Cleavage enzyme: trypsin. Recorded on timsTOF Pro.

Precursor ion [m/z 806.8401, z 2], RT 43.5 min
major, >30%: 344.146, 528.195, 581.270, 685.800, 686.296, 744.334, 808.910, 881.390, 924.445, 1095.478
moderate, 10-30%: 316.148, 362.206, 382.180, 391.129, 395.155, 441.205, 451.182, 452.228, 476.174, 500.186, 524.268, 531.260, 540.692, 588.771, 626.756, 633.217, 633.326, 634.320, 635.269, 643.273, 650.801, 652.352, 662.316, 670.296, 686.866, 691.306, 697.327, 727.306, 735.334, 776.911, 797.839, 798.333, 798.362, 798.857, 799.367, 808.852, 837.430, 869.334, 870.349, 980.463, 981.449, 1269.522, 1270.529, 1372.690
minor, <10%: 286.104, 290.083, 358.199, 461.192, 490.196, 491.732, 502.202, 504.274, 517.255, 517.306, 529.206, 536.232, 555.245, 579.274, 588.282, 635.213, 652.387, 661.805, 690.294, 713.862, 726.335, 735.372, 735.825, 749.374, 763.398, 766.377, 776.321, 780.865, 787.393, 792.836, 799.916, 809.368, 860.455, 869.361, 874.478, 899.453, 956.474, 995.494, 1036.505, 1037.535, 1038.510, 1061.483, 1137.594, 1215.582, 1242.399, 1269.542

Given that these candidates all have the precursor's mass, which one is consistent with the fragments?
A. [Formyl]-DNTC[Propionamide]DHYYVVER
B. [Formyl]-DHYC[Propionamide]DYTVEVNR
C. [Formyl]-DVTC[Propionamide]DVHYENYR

It is C, [Formyl]-DVTC[Propionamide]DVHYENYR. The matched b and y ions number 1 for A, 2 for B and 14 for C.

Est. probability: 85%
Matched peaks: 316.148: a3 | 344.146: b3 | 391.129: int. TC[Propionamide]D | 441.205: y6 2+ | 452.228: y3 | 490.196: int. VTC[Propionamide]D | 500.186: b4-H2O | 581.270: y4 | 626.756: y9-NH3 2+ | 633.217: b5 | 635.269: y9 2+ | 685.800: y10 2+ | 686.296: y10 2+ 13C | 726.335: y5-H2O | 727.306: y5-NH3 | 735.334: y11 2+ | 744.334: y5 | 797.839: precursor-H2O 2+ | 798.333: precursor-NH3 2+ | 869.334: b7 | 881.390: y6 | 980.463: y7 | 1095.478: y8 | 1269.522: y9 | 1270.529: y9 13C